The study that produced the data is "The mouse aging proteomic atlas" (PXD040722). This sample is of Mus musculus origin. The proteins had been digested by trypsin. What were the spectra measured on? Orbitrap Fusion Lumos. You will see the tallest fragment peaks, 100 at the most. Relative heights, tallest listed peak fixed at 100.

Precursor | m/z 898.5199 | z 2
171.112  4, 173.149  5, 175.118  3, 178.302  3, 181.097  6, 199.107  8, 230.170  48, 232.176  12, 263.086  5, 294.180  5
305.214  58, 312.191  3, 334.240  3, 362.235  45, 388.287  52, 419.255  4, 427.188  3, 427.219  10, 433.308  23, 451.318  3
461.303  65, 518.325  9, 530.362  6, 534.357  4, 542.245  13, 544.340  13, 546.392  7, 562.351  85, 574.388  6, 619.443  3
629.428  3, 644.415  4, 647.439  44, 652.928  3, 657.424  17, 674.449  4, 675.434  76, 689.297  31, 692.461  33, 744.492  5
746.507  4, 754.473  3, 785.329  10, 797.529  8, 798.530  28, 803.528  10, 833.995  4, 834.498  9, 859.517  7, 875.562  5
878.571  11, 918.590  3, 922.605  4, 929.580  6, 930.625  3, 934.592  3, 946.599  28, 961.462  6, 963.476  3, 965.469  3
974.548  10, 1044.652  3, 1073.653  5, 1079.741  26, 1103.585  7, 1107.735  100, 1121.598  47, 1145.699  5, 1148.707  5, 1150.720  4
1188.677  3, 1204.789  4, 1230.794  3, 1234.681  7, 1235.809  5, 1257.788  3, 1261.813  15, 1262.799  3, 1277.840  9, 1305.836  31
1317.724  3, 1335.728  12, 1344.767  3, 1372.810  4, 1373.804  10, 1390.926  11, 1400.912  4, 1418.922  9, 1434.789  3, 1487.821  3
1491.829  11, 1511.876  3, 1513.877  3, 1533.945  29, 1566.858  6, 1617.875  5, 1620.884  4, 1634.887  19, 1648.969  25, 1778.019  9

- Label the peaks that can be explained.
  y2+ +DE = 263.086, y6+ = 689.297, y7+ +K(+304.21) = 1121.598, y8+ +I = 1234.681, y9+ +T = 1335.728, y10+ +V = 1434.789, b1+ +(+304.21)-G = 362.235, b2+ +V = 461.303, b3+ +T = 562.351, b4+ +I = 675.434, b5+ +K(+304.21) = 1107.735, b6+ +P = 1204.789, b7+ +T = 1305.836, b8+ +I = 1418.922, b9+ +D = 1533.945, b10+ +D = 1648.969, y7-H2O+ = 1103.585, y9-H2O+ = 1317.724, b3-H2O+ = 544.340, b4-H2O+ = 657.424, b7-H2O++ = 644.415, b8-H2O+ = 1400.912, a1+ = 334.240, a2+ = 433.308, a3+ = 534.357, a4+ = 647.439, a5+ = 1079.741, a7+ = 1277.840, a8+ = 1390.926, int(PT-CO) = 171.112, int(PT-H2O) = 181.097, int(PT) = 199.107, int(PTI-H2O) = 294.180, int(PTI) = 312.191, int(PTID) = 427.219, int(K(+304.21)P) = 530.362, int(PTIDD) = 542.245, int(IK(+304.21)) = 546.392, int(TIK(+304.21)P) = 744.492, int(VTIK(+304.21)) = 746.507, cleaved tag = 305.214

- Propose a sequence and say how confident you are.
  (+304.21)-GVTIK(+304.21)PTIDDE - 0.99

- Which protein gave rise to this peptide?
  Eukaryotic translation initiation factor 2 subunit 3, Y-linked (Eif2s3y, Q9Z0N2), residues 462 to 472.

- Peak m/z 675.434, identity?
  What appears at m/z 675.434 is b4+, namely the first 4 residues (GVTI), charge 1+.

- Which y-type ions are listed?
  y2, y6, y7, y8, y9 and y10.

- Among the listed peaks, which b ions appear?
  b1, b2, b3, b4, b5, b6, b7, b8, b9 and b10.